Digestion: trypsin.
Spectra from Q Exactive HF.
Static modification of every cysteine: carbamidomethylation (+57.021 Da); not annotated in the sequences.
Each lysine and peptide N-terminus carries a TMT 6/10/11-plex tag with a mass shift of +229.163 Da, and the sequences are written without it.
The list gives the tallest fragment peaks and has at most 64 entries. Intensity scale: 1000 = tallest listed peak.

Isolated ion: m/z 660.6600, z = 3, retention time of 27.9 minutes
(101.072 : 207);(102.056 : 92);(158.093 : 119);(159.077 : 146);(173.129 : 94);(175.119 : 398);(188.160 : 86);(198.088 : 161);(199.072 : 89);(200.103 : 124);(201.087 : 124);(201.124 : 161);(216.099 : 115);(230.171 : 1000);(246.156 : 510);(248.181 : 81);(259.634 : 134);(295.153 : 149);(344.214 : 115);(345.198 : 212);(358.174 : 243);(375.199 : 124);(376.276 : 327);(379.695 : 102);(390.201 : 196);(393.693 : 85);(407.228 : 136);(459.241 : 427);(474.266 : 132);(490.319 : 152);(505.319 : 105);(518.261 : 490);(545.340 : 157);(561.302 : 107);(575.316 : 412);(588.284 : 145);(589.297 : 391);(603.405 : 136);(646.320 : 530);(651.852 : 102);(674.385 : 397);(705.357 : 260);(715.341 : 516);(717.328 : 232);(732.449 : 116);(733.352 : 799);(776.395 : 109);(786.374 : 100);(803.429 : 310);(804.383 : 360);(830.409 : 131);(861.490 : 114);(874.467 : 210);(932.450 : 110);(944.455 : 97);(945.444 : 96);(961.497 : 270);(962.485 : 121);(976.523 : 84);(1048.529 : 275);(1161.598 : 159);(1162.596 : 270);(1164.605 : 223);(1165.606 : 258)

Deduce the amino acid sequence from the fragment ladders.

The neutral mass calculated from the precursor m/z 660.6600 and charge 3+ is 1978.958 Da.

y series, reading in from the C-terminus, initial value water plus a proton (19.018):
y1 175.119: +156.101 = R
y2 246.156: +71.037 = A
y3 375.199: +129.043 = E
y4 474.266: +99.067 = V
y5 575.316: +101.050 = T
y6 674.385: +99.069 = V
y7 803.429: +129.044 = E
y8 874.467: +71.038 = A
y9 961.497: +87.030 = S
y10 1048.529: +87.032 = S
What remains between the final y ion and the whole peptide (MH+)? 931.44 = a stretch of undetermined residues

The b ions, taken from the N-terminus, build up from a proton (1.007):
b1 390.201: +389.194 = C(+57.02) with the terminal +229.16
b2 518.261: +128.060 = Q
b3 589.297: +71.036 = A
b4 646.320: +57.023 = G
b5 733.352: +87.032 = S
b6 804.383: +71.031 = A
b7 932.450: +128.067 = Q

The matching sequence is CQAGSAQSSAEVTVEAR, which has a calculated mass of 1978.958 Da.

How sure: very high
Assigned peaks: immonium Q = 101.072, immonium E = 102.056, y1-NH3 = 158.093, internal SA = 159.077, internal VT-CO = 173.129, y1 = 175.119, internal QS-H2O = 198.088, internal QA = 200.103, internal AE = 201.087, internal VT = 201.124, internal QS = 216.099, cleaved tag = 230.171, y2 = 246.156, y3-NH3 = 358.174, y3 = 375.199, b1 = 390.201, y4 = 474.266, b2 = 518.261, a3 = 561.302, y5 = 575.316, b3 = 589.297, b4 = 646.320, y6 = 674.385, a5 = 705.357, b5-H2O = 715.341, b5 = 733.352, a6 = 776.395, b6-H2O = 786.374, y7 = 803.429, b6 = 804.383, y8 = 874.467, b7 = 932.450, y9 = 961.497, y10 = 1048.529
Probably mixed in: NDEELNK (2+), giving y1 = 376.276, b2 = 459.241, y2 = 490.319, b3 = 588.284, y3 = 603.405, b4 = 717.328, y4 = 732.449, b5 = 830.409, y5 = 861.490, b6 = 944.455, y6 = 976.523